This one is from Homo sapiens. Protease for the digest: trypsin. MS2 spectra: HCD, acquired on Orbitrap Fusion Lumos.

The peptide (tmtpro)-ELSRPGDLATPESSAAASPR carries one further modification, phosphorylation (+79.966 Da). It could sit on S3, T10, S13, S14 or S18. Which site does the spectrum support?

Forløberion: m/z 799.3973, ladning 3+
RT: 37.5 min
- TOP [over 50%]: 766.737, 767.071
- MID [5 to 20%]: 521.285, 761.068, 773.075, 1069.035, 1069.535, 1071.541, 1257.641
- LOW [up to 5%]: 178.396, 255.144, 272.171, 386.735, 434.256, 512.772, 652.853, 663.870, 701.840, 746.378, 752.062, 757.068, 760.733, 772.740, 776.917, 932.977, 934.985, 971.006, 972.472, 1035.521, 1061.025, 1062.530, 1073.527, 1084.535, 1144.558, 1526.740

So it is S3: (tmtpro)-ELS(ph)RPGDLATPESSAAASPR. On the basis of y11 at 1073.527, y13 at 1257.641 and y16 at 1526.740, the site that fits is S3, not T10. Fits S3, not S13: y10 at 972.472, y13 at 1257.641 and y16 at 1526.740. Supporting ion data: y10 at 972.472, y13 at 1257.641 and y16 at 1526.740. Fit: S3, not S14.

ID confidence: 99%
Fragment ions: 255.144 (y2-NH3), 272.171 (y2), 386.735 (b4-H3PO4²⁺), 434.256 (b1), 521.285 (b7-H3PO4²⁺), 663.870 (b10-H3PO4²⁺), 746.378 (y8), 766.737 (prec-H3PO4³⁺), 767.071 (prec-H3PO4³⁺+i), 776.917 (b12-H3PO4²⁺), 932.977 (y19-H3PO4²⁺), 934.985 (b16-H3PO4²⁺), 972.472 (y10), 1073.527 (y11), 1144.558 (y12), 1257.641 (y13), 1526.740 (y16)